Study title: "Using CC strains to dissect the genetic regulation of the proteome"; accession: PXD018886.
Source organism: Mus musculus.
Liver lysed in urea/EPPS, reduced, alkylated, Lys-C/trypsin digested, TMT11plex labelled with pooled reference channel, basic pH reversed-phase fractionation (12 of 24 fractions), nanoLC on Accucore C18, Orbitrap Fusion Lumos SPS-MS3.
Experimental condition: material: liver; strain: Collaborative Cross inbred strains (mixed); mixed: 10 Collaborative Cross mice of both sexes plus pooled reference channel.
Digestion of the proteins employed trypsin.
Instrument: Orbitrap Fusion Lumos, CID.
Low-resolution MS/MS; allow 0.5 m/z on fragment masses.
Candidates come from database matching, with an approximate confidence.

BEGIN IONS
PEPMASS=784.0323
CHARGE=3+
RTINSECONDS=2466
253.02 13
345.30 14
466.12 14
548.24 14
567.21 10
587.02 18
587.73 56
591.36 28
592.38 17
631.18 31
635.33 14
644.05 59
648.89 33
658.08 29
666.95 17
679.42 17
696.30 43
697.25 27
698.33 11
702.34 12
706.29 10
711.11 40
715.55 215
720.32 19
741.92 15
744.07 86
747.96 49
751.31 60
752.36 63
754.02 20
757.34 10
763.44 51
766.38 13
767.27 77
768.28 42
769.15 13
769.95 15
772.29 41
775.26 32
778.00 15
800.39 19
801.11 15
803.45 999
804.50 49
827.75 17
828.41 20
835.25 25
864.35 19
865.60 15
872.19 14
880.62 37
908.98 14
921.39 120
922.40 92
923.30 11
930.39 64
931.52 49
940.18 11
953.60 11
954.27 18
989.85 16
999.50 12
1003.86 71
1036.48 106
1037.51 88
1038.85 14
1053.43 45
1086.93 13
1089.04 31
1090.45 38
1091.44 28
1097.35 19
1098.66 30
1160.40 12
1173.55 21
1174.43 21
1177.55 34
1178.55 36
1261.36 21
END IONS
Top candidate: (tmt)-SYSEAYC(cam)SHDGLC(cam)FVVAR
Estimated confidence: 99%
Theoretical neutral mass: 2349.0721 Da
Matched intensity: 29%
Bond coverage: 10 of 17
Source protein: Indolethylamine N-methyltransferase (Inmt, P40936)
Location: 242-259
Residues the ladder does not order: S1-E4, F14-R18
Fragment matches: y5 (591.36), y6 (751.31), y8 (921.39), y9 (1036.48), y10 (1173.55), b4 (696.30), b5 (767.27), b6 (930.39), b7 (1090.45), b8 (1177.55), b10 2+ (715.55), b11 2+ (744.07), b5 isotope (768.28), y9 isotope (1037.51), b7 isotope (1091.44)